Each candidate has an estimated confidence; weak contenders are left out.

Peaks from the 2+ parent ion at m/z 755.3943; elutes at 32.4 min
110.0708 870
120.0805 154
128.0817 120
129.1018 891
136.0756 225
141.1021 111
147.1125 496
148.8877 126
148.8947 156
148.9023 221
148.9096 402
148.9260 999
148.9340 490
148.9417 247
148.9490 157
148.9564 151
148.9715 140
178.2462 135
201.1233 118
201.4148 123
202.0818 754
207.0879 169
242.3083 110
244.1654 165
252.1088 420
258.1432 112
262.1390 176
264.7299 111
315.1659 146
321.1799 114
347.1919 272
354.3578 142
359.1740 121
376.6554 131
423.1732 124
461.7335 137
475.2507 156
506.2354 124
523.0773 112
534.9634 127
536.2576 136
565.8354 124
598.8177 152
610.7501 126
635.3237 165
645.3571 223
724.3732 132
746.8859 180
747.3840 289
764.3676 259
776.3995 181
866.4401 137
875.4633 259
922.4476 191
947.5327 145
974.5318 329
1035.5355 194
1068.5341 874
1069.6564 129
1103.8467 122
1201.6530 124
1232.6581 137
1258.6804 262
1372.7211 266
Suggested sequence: HNGNIVVMGLQAEK (high, 99%)
Mods: none
Elemental formula: C64H108N20O20S
Mass error: -1.9 ppm
Matched intensity: 41%
Bond coverage: 12 of 13
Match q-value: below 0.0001
Measured neutral mass: 1508.774 Da
Peak labels:
y1-H2O: 129.1018
immonium H: 110.0708
y1: 147.1125
b2: 252.1088
y9: 974.5318
precursor-NH3++ 13C: 747.3840
y3: 347.1919
y13: 1372.7211
y12: 1258.6804
y8: 875.4633
y6: 645.3571
b10: 1035.5355
b9: 922.4476
y7: 776.3995
precursor-NH3++: 746.8859
b6: 635.3237
y4: 475.2507
b9++: 461.7335
b5: 536.2576
b4: 423.1732
y11: 1201.6530
y2-H2O: 258.1432

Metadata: The origin of the sample is Prevotella intermedia ATCC 25611 = DSM 20706. Sample conditions: strain: ATCC 25611. Digest: trypsin. The instrument in this experiment was Orbitrap Fusion Lumos.